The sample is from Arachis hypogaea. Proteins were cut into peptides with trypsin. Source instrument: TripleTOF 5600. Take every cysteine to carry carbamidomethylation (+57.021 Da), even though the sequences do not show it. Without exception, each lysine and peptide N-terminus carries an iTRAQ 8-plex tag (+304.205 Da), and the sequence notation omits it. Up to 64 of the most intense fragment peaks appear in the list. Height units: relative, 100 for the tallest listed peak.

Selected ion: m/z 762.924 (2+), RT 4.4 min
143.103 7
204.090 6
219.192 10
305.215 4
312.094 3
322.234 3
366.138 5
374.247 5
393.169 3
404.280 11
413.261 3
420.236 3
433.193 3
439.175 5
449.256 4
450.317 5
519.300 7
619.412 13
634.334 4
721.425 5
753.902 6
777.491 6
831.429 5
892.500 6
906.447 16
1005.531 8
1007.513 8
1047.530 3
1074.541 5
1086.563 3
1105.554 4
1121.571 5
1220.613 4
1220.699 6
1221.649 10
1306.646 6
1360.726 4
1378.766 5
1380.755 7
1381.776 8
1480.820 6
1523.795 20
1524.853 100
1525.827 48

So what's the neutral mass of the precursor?
1523.833 Da [(m/z − 1.00728) × 2].

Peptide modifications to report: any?
None to report.

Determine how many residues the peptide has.
A total of 9 residues.

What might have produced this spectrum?
VDDNGTPAK (prob. 98%)

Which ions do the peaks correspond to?
ion	m/z
intact tag	305.22
b1	404.28
b2	519.30
y3	619.41
b3	634.33
y5	777.49
b6	906.45
b8	1074.54
y8	1121.57
precursor	1524.85

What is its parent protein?
Alpha-methyl-mannoside-specific lectin (Q70DJ5), residues 64 to 72; number of other genes with the same peptide: 6.

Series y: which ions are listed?
y3, y5 and y8.

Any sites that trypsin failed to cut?
No missed sites.